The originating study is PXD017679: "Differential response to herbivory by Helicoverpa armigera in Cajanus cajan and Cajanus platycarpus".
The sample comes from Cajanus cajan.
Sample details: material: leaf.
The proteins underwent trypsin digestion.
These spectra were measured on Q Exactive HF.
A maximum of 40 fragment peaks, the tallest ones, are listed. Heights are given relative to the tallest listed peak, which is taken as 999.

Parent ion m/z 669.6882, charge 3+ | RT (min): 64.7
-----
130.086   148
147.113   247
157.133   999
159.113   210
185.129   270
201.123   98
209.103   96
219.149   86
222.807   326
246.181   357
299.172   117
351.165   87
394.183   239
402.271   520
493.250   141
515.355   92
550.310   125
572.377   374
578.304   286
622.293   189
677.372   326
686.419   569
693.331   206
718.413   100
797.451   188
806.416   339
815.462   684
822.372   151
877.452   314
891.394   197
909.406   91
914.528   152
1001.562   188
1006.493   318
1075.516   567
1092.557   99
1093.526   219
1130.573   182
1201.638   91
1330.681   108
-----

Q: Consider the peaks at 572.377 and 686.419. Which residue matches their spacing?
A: Here the gap is 114.042, a match for asparagine (N) with its residue mass of 114.043.

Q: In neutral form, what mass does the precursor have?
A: The value is 2006.043 Da, the product of (m/z − 1.00728) and 3.

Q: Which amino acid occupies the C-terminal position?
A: Residue: lysine (K).

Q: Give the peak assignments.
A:
y1+	147.113
y2+	246.181
y4+	402.271
y5+	515.355
y6+	572.377
y7+	686.419
y8+	815.462
y9+	914.528
y10+	1001.562
y12+	1201.638
y13+	1330.681
b2+	185.129
b3+	299.172
b6+	578.304
b7+	677.372
b8+	806.416
b9+	877.452
b10+	1006.493
b11+	1093.526
y1-NH3+	130.086
y8-H2O+	797.451
b11-H2O+	1075.516
a2+	157.133
a6+	550.310
internal AH	209.103
internal NAAH	394.183

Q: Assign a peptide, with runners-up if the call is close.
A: AINAAHVEAESVENGIGVVK, 0.99